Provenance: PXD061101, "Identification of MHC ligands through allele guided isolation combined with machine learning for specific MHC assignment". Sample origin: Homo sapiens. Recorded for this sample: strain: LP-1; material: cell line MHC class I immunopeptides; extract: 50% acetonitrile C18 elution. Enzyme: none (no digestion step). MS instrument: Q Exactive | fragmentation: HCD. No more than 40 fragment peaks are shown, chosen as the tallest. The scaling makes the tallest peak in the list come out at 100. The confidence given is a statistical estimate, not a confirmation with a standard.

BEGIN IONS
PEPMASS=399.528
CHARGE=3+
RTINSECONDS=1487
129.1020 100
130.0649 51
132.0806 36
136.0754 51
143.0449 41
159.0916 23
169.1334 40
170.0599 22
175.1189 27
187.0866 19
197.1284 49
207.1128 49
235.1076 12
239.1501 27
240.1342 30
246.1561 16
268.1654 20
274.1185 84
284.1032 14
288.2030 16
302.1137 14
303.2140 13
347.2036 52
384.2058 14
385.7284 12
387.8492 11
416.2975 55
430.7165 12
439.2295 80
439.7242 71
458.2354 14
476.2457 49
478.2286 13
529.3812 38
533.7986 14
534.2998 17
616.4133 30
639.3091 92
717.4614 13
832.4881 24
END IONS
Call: DWQKYETAR
ID confidence: confident
Monoisotopic mass: 1195.5622 Da
Stretches of unproven order: D1-W2
Fragment ions: 136.08 Y immonium | 159.09 W immonium | 175.12 y1 | 246.16 y2 | 274.12 a2 | 284.10 b2-H2O | 302.11 b2 | 347.20 y3 | 384.21 y6^2 | 439.23 y7-H2O^2 | 439.72 y7-NH3^2 | 458.24 y4-H2O | 476.25 y4 | 639.31 y5
Likely also present: KSFDTSLIRK, charge 3, m/z 398.90; its peaks: 303.21 y2 | 416.30 y3 | 478.23 b4 | 529.38 y4 | 616.41 y5 | 717.46 y6 | 832.49 y7